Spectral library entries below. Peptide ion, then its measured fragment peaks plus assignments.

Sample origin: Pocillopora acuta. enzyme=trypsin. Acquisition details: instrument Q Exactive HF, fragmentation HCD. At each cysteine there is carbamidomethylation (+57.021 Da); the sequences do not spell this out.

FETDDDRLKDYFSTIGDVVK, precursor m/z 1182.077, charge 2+
175.119	13	?
201.087	11	?
246.181	31	y2
249.125	18	a2
263.107	12	?
272.125	12	GDV internal
277.118	21	b2
300.156	17	?
304.128	12	?
345.249	41	y3
460.277	12	y4
517.298	63	y5
630.384	19	y6
694.320	10	?
731.429	16	y7
788.407	11	?
818.470	25	y8
820.956	30	y14++
858.383	11	b14-H2O++
867.396	12	b14++
878.469	49	y15++
879.351	11	b7
909.940	10	?
923.929	13	b15++
935.982	31	y16++
952.434	11	b16++
964.443	10	a8
965.533	16	y9
992.429	23	b8
993.467	10	?
1000.952	12	b17-H2O++
1002.498	11	?
1009.954	100	b17++
1044.013	29	y18++
1045.484	19	?
1050.482	13	b18-H2O++
1059.483	43	b18++
1066.515	10	?
1095.525	11	?
1100.505	10	b19-NH3++
1109.022	33	b19++
1110.007	14	?
1117.575	12	?
1118.024	11	?
1120.527	36	b9
1128.596	68	y10
1160.072	14	?
1173.075	74	prec-H2O++
1217.556	10	b10-H2O
1235.556	100	b10
1243.609	21	y11
1398.621	20	b11
1503.729	19	?
1545.687	25	b12
1632.737	23	b13
1733.788	15	?
1750.887	13	?
1818.859	19	a15
1846.867	26	b15
1847.840	22	?
1903.917	12	?
1904.897	12	?
1921.926	14	?
2018.899	38	b17
Match confidence: 99%

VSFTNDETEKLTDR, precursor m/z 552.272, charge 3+
116.071	6	?
120.081	67	imm(F)
129.102	100	?
130.086	13	?
133.043	5	?
136.076	56	?
143.118	12	?
147.113	21	?
159.113	17	a2
169.133	7	?
171.113	8	?
173.129	11	?
175.119	31	y1
185.165	8	?
187.108	11	b2
187.144	7	?
197.127	5	?
199.181	8	?
201.088	5	?
201.123	10	?
207.113	16	?
208.854	7	?
208.877	6	?
215.139	9	?
216.098	6	?
221.129	6	?
226.118	9	?
235.108	6	?
239.095	6	?
240.135	5	?
243.133	6	?
251.068	16	?
251.150	6	?
304.097	6	?
391.193	6	y3
469.242	5	?
496.260	8	y8++
504.278	13	y4
557.322	9	?
610.793	18	y10++
632.373	5	y5
634.308	5	?
637.035	5	?
637.372	13	?
649.333	7	?
652.309	13	y11-H2O++
661.049	7	?
661.309	34	y11++
662.329	5	?
689.326	5	?
693.064	23	?
721.393	5	?
734.852	11	y12++
735.348	13	y12++ 13C
761.401	6	?
769.369	6	y13-H2O++
770.370	6	?
778.365	18	y13++
783.361	5	?
862.464	15	y7
991.498	5	y8
1106.526	8	y9
1220.580	7	y10
1221.572	8	?
Match confidence: 90%

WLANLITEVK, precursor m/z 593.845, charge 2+
84.081	4	imm(K-NH3)
86.097	65	imm(L/I)
87.056	2	imm(N)
102.055	2	imm(E)
110.072	3	?
120.081	21	?
129.102	4	y1-H2O
130.065	5	?
132.081	3	?
136.076	4	?
138.055	3	?
147.113	5	y1
155.081	2	?
157.133	4	?
159.092	15	imm(W)
170.060	8	?
173.128	5	?
175.119	11	?
185.129	4	?
187.087	2	?
199.180	5	?
200.142	7	?
201.124	3	?
215.139	2	?
227.154	2	?
243.133	8	?
246.181	4	y2
255.149	11	?
263.085	3	?
272.175	22	a2
283.143	3	?
291.080	2	?
291.671	5	?
299.171	5	LAN internal
300.170	6	b2
304.132	2	?
326.183	2	?
334.122	2	?
357.213	2	y3-H2O
360.147	2	?
362.116	28	?
371.205	2	b3
408.222	3	?
412.255	2	LANL internal
428.262	3	?
447.206	6	?
451.230	6	?
475.197	4	?
476.271	6	y4
485.283	5	?
564.318	6	?
565.312	7	?
582.335	100	?
589.359	4	y5
679.346	3	?
693.363	4	?
702.440	2	y6
711.378	16	?
793.383	7	?
816.485	5	y7
824.470	3	?
887.518	18	y8
892.456	4	?
1000.607	6	y9
Match confidence: 99%

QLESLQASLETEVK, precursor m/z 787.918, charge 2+
110.071	18	?
120.081	20	?
129.066	8	?
129.102	40	y1-H2O
130.086	13	y1-NH3
136.076	15	?
147.113	31	y1
173.129	11	SL-CO internal
175.119	10	?
191.118	8	?
196.144	21	?
197.128	58	?
199.071	19	ES-H2O internal
201.123	14	SL internal
214.155	83	a2
217.081	13	ES internal
224.139	22	b2-H2O
225.123	39	b2-NH3
242.150	48	b2
243.130	9	?
246.181	29	y2
304.118	10	?
312.157	7	LES-H2O internal
329.182	9	SLQ internal
330.165	10	LES internal
353.181	23	b3-H2O
354.165	26	b3-NH3
357.215	10	y3-H2O
371.192	29	b3
375.225	10	y3
413.204	11	?
422.205	8	?
423.187	52	?
440.212	21	b4-H2O
441.199	31	b4-NH3
458.224	13	b4
476.272	39	y4
508.277	10	?
529.263	8	?
535.295	10	?
536.270	20	?
553.297	11	b5-H2O
554.280	9	b5-NH3
605.313	28	y5
613.284	9	?
681.353	14	b6-H2O
718.402	20	y6
752.388	9	b7-H2O
753.377	10	b7-NH3
769.905	9	?
770.396	12	?
778.911	65	prec-H2O++
805.430	65	y7
858.433	11	?
876.466	100	y8
986.516	14	y9-H2O
987.501	51	y9-NH3
1004.524	73	y9
1081.552	8	b10-H2O
1117.611	32	y10
1204.644	54	y11
1311.635	14	b12-H2O
1315.683	11	y12-H2O
1333.684	63	y12
Match confidence: 99%